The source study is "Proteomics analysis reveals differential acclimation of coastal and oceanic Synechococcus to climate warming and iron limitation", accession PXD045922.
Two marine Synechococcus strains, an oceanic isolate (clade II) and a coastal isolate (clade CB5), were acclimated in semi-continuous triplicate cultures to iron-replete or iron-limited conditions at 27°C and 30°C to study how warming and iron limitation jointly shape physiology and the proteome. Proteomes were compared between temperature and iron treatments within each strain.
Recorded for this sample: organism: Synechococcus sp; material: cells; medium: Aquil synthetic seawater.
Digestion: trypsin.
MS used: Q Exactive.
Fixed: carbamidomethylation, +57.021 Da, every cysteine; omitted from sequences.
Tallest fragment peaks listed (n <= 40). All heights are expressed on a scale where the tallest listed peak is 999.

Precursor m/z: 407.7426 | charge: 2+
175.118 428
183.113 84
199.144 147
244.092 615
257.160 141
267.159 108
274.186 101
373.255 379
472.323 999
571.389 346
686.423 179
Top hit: AGDVVVVR
Probability: 99%
Mods: none | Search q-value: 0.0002 | Neutral mass: 813.471 Da | Residues whose order the peaks leave open: A1-G2
Fragment ions:
175.12 → y1
199.14 → int(VV)
244.09 → b3
257.16 → y2-NH3
274.19 → y2
373.26 → y3
472.32 → y4
571.39 → y5
686.42 → y6